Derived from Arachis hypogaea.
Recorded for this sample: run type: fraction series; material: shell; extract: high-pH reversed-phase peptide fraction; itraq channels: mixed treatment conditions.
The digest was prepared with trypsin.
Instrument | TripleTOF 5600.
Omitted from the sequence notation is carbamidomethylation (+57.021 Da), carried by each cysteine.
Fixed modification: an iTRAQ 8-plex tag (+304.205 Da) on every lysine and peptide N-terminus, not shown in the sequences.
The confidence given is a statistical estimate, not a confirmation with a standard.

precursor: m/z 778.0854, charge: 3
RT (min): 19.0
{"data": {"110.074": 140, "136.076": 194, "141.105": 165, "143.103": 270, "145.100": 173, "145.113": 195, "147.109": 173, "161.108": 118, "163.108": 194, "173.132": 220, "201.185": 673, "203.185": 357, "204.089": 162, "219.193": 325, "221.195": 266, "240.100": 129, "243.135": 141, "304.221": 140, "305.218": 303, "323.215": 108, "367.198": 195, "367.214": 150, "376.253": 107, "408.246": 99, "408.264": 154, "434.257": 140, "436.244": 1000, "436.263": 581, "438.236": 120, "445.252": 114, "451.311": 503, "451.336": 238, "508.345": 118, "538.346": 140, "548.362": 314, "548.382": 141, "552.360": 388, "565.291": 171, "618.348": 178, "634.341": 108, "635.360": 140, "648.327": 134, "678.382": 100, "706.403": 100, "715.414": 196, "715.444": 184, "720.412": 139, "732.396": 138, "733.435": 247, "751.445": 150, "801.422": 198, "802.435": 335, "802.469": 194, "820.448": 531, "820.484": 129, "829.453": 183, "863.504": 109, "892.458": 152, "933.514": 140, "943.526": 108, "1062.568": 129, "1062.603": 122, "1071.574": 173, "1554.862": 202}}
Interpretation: MPTVSIEQAQNNYTK
ID confidence: 99%
Alternatives: none close
Mods: only the fixed ones
Calculated mass: 2331.2354 Da
Error: -0.4 ppm
Explained intensity: 32%
Cleavages seen: 11 of 14
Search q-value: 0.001
Observed mass: 2331.234 Da
Order not fixed by the main ion series: P2-T3, Q8-A9, N12-Y13
Fragment matches:
y1 451.311
y2 552.360
y4 829.453
y5 943.526
y6 1071.574
b1 436.244
b3 634.341
b4 733.435
b5 820.448
b6 933.514
b7 1062.568
b4-H2O 715.414
b5-H2O 802.435
a1 408.264
immonium Y 136.076